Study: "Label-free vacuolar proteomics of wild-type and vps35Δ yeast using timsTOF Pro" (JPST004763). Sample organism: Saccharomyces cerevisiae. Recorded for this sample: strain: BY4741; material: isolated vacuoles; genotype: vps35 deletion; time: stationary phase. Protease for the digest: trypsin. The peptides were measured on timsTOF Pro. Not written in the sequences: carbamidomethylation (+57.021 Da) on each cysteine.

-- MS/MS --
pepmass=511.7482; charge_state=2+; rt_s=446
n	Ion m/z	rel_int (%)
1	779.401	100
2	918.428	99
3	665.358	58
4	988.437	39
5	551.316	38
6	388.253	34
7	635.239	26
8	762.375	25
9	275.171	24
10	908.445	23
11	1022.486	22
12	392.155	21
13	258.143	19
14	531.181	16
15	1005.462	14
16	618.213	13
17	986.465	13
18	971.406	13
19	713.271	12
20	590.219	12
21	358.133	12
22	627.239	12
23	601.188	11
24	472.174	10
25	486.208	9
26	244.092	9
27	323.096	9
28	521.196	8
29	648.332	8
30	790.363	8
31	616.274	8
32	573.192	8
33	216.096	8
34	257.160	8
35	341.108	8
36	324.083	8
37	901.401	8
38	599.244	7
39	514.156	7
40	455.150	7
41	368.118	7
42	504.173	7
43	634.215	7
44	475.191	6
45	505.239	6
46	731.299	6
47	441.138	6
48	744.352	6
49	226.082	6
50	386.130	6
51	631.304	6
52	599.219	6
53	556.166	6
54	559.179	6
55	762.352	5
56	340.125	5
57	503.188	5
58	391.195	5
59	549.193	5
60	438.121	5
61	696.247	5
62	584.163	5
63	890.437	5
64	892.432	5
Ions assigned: 275.171 y2 +QK; 388.253 y3 +I; 551.316 y4 +Y; 665.358 y5 +N; 779.401 y6 +N; 908.445 y7 +E; 244.092 b2 +NE; 358.133 b3 +N; 472.174 b4 +N; 635.239 b5 +Y; 257.160 y2-18; 258.143 y2-17; 648.332 y5-17; 762.375 y6-17; 890.437 y7-18; 226.082 b2-18; 340.125 b3-18; 341.108 b3-17; 455.150 b4-17; 618.213 b5-17; 731.299 b6-17; 216.096 a2; 1022.486 prec; 391.195 internal NYI; 392.155 internal NNY; 505.239 internal NNYI; 521.196 internal ENNY
Candidate: NENNYIQK (99%)
Mods: none | Molecular formula: C43H67N13O16 | Monoisotopic mass: 1021.4829 Da | Protein: Monoglyceride lipase (YJU3, P28321) | Organism: Saccharomyces cerevisiae | Measured neutral mass: 1021.482 Da